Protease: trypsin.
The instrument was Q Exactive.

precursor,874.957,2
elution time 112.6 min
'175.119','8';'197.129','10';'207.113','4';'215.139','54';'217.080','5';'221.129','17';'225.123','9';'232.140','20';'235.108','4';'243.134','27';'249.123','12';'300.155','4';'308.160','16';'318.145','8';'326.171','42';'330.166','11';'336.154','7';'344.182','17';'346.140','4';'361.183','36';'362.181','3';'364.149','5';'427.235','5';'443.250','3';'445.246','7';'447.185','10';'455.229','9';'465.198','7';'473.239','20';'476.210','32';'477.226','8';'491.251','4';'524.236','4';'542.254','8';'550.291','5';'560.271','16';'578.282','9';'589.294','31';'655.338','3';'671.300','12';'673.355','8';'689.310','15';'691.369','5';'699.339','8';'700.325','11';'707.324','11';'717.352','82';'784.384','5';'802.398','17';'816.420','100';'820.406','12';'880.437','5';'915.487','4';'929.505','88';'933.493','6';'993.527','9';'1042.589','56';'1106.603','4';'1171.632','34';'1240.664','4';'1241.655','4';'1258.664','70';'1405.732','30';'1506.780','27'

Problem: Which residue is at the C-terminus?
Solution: That is arginine (R).

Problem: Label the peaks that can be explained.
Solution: y1 = 175.119 | y2 = 232.140 | y3 = 361.183 | y4 = 476.210 | y5 = 589.294 | y6 = 717.352 | y7 = 816.420 | y8 = 929.505 | y9 = 1042.589 | y10 = 1171.632 | y11 = 1258.664 | y12 = 1405.732 | y13 = 1506.780 | b2 = 243.134 | b3 = 344.182 | b4 = 491.251 | b5 = 578.282 | b6 = 707.324 | b7 = 820.406 | b8 = 933.493 | y6-18 = 699.339 | y6-17 = 700.325 | b2-18 = 225.123 | b3-18 = 326.171 | b4-18 = 473.239 | b5-18 = 560.271 | b6-18 = 689.310 | b7-18 = 802.398 | b8-18 = 915.487 | a2 = 215.139 | internal FS-28 = 207.113 | internal SE = 217.080 | internal TF-28 = 221.129 | internal FS = 235.108 | internal TF = 249.123 | internal TFS-18 = 318.145 | internal SEL = 330.166 | internal TFS = 336.154 | internal FSE-18 = 346.140 | internal FSE = 364.149 | internal SELL = 443.250 | internal TFSE = 465.198

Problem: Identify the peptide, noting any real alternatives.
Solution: EITFSELLVQIDEGR - confident, 99%

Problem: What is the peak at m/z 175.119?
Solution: Ion y1 is the peak at m/z 175.119: the last residue (R), charge 1+.

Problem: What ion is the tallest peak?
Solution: m/z 816.420 is identified as y7, representing the last 7 residues (VQIDEGR), charge 1+.

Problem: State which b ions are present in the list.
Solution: b2, b3, b4, b5, b6, b7 and b8.